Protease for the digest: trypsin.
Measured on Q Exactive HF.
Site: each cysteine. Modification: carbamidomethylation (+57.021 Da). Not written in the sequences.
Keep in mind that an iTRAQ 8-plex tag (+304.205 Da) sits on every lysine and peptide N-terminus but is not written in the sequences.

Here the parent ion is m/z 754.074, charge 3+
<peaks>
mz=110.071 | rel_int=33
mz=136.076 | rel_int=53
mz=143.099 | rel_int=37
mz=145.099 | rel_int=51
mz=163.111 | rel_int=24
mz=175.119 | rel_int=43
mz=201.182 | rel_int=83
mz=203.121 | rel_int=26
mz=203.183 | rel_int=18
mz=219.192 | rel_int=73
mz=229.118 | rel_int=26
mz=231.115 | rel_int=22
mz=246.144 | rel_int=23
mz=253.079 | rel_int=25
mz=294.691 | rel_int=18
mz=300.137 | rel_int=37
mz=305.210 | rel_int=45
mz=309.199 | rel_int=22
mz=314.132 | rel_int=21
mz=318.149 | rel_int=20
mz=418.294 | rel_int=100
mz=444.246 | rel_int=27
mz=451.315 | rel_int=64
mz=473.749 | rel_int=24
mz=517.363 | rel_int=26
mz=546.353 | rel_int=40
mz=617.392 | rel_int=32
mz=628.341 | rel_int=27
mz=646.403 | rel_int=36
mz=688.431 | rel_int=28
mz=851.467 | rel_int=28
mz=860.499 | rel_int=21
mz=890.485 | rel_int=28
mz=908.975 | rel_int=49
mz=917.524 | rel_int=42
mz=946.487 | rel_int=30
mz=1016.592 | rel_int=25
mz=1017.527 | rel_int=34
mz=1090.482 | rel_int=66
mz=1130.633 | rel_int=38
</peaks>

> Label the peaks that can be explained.
418.29 -> b1; 136.08 -> imm Y; 908.98 -> b11++; 305.21 -> tag ion; 546.35 -> b2; 617.39 -> b3; 688.43 -> b4; 851.47 -> b10++; 890.49 -> b6; 444.25 -> y4; 229.12 -> y2-NH3; 246.14 -> y2; 314.13 -> DPT internal

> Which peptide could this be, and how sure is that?
LQAASDESYKDPTNL (0.99)

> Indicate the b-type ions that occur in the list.
b1, b2, b3, b4, b6, b10 and b11.